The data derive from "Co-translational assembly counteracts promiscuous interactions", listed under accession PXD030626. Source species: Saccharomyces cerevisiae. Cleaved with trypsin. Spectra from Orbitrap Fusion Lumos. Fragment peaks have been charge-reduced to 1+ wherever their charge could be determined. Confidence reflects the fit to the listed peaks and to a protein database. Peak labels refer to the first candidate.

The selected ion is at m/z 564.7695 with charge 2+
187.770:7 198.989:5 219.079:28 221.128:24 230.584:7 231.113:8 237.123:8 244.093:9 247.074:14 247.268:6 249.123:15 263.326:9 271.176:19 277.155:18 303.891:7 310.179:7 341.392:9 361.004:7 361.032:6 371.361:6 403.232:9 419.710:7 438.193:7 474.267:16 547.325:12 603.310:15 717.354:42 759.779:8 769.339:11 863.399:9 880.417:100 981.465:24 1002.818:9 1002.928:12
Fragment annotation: a2 (221.128) | b2-18 (231.113) | internal NE (244.093) | b2 (249.123) | y3 (403.232) | y4 (474.267) | y5 (603.310) | y6 (717.354) | y7 (880.417) | y8 (981.465)
Shortlist:
* FTYNEALDR 0.99
Modified residues: none
Elemental formula: C50H73N13O17
Intensity explained: 52%
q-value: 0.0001
Order not fixed by the main ion series: L7-R9